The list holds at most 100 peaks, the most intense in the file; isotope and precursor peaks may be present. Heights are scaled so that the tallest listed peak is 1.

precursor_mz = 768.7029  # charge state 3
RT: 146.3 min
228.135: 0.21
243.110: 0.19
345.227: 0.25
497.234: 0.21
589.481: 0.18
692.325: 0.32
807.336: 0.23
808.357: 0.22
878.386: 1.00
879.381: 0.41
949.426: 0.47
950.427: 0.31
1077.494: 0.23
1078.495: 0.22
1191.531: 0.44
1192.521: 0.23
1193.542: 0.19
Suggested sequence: ESLNASIVDAINQAADC(cm)WGIR - good, 90%
Modifications: carboxymethylation on C17
Molecular formula: C97H154N28O35S
Theoretical neutral mass: 2303.0852 Da
Precursor error: +0.7 ppm
Matched intensity: 73%
Bond coverage: 6 of 20
Taxon: Sus scrofa
Neutral mass: 2303.087 Da
Residues whose order the peaks leave open: E1-I11, A15-D16, C17-W18, G19-R21
Fragment ions: 878.386: y7, 949.426: y8, 1191.531: y10, 692.325: y5, 950.427: y8 iso1, 345.227: y3, 1077.494: y9, 1078.495: y9 iso1, 228.135: internal-LN, 497.234: b5-H2O, 243.110: internal-NQ

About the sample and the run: Sampled organism(s): Sus scrofa. Recorded for this sample: material: vocal fold; treatment: decellularized. Digested with trypsin. For these measurements the instrument was Orbitrap Fusion.